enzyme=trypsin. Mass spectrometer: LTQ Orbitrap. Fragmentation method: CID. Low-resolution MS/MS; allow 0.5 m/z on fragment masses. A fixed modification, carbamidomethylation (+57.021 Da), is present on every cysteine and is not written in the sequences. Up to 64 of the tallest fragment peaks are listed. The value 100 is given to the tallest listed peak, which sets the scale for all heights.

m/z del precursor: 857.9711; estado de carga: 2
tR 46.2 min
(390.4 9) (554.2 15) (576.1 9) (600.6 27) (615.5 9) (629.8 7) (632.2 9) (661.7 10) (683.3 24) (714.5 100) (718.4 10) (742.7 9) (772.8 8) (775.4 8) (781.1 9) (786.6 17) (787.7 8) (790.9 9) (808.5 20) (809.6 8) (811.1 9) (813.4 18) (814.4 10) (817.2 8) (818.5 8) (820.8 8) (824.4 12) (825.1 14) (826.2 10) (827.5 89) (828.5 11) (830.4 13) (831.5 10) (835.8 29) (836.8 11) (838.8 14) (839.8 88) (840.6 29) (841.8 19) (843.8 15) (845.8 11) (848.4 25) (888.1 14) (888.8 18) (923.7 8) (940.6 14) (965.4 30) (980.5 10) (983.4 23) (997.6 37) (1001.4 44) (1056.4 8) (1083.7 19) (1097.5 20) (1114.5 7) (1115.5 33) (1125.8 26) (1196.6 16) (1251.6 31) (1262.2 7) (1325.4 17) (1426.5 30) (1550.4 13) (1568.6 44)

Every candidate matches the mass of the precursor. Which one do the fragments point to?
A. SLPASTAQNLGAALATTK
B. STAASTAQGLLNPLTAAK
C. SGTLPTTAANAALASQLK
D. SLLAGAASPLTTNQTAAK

It is B, STAASTAQGLLNPLTAAK. Matched b and y ions by option: 4 for A, 17 for B, 3 for C and 7 for D.

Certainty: 99%
Assignments: {"y4 or a5": 390.4, "y7": 714.5, "b8": 718.4, "b9": 775.4, "y8": 827.5, "y8 M+1": 828.5, "y9": 940.6, "y10-NH3": 980.5, "b11-H2O": 983.4, "y10": 997.6, "b11": 1001.4, "b12-H2O": 1097.5, "b12": 1115.5, "y11": 1125.8, "y12": 1196.6, "b15": 1426.5, "b17": 1568.6}